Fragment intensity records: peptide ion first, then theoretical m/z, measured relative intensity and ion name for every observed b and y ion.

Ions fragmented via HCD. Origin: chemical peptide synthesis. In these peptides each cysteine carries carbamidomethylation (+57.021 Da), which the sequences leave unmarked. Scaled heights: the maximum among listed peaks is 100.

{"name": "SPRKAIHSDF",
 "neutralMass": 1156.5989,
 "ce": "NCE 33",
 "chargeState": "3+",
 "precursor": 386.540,
 "peak_list": [[166.086, 80, "y1"], [281.113, 8, "y2"], [341.193, 6, "b3"], [395.738, 100, "b7++"], [439.254, 22, "b8++"], [469.288, 7, "b4"], [496.767, 47, "b9++"], [505.204, 7, "y4"], [535.791, 17, "y9++"], [540.325, 22, "b5"], [653.409, 22, "b6"]]}

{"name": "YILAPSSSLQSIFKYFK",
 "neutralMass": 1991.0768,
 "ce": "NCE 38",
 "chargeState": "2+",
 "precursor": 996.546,
 "peak_list": [[147.113, 7, "y1"], [277.155, 100, "b2"], [294.181, 13, "y2"], [390.239, 20, "b3"], [457.245, 11, "y3"], [461.276, 3, "b4"], [585.340, 10, "y4"], [732.408, 15, "y5"], [766.411, 3, "y13++"], [845.492, 4, "y6"], [932.524, 8, "y7"], [1060.567, 3, "b10"], [1173.667, 2, "y9"], [1260.683, 3, "b12"], [1347.731, 2, "y11"], [1434.763, 3, "y12"], [1531.816, 8, "y13"], [1602.853, 2, "y14"]]}

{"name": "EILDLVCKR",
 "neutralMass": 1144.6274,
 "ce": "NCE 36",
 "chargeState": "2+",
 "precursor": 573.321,
 "peak_list": [[175.119, 30, "y1"], [243.134, 39, "b2"], [281.660, 1, "y4++"], [303.214, 7, "y2"], [338.202, 20, "y5++"], [356.218, 1, "b3"], [395.716, 11, "y6++"], [452.258, 18, "y7++"], [463.245, 43, "y3"], [471.245, 6, "b4"], [508.800, 4, "y8++"], [562.313, 52, "y4"], [675.397, 65, "y5"], [790.424, 100, "y6"], [903.508, 95, "y7"], [1016.592, 1, "y8"]]}

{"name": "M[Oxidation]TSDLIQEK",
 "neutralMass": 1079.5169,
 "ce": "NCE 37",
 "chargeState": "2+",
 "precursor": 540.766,
 "peak_list": [[147.113, 67, "y1"], [249.090, 71, "b2"], [276.155, 70, "y2"], [404.214, 100, "y3"], [451.149, 23, "b4"], [517.298, 82, "y4"], [564.233, 14, "b5"], [630.382, 63, "y5"], [745.409, 42, "y6"], [832.441, 90, "y7"], [933.489, 21, "y8"]]}

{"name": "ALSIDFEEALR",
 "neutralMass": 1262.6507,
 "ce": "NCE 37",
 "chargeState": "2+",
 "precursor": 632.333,
 "peak_list": [[175.119, 24, "y1"], [185.128, 51, "b2"], [272.160, 22, "b3"], [288.203, 5, "y2"], [359.240, 18, "y3"], [488.283, 23, "y4"], [500.271, 2, "b5"], [617.325, 21, "y5"], [764.394, 69, "y6"], [879.421, 100, "y7"], [992.505, 23, "y8"], [1079.537, 79, "y9"]]}